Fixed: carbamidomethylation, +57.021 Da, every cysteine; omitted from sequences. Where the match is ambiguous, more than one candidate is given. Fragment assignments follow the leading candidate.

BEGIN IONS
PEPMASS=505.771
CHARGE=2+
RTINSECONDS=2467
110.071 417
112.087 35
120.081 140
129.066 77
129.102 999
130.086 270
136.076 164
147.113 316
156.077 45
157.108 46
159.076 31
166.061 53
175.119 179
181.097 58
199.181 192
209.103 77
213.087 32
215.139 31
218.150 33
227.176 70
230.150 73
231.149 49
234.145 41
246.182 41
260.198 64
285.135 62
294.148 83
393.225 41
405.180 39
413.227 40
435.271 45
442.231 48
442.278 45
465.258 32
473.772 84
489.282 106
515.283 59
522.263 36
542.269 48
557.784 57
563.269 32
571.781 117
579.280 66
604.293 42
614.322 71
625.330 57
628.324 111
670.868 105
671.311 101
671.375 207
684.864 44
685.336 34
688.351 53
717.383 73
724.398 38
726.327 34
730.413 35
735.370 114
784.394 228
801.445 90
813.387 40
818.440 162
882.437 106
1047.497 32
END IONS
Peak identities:
* 147.113 = y1
* 294.148 = y2
* 522.263 = y4
* 579.280 = y5
* 735.370 = y7
* 882.437 = y8
* 489.282 = b5
* 129.102 = y1-H2O
* 130.086 = y1-NH3
* 230.150 = y2-CH4SO
* 405.180 = y3-H2O
* 515.283 = y5-CH4SO
* 671.375 = y7-CH4SO
* 818.440 = y8-CH4SO
* 473.772 = precursor-CH4SO^2
* 120.081 = Imm-F
Proposed peptide: KFGVGVEM[+15.9949]K
Confidence: 99%
Modified residues: oxidation on M8 | Calculated monoisotopic mass: 1009.5267 Da | Explained intensity: 45% | Bond coverage: 6 of 8 | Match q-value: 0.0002

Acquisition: Proteins were proteolysed with trypsin. Tandem mass spectra were obtained on Orbitrap Exploris 480 by means of HCD fragmentation.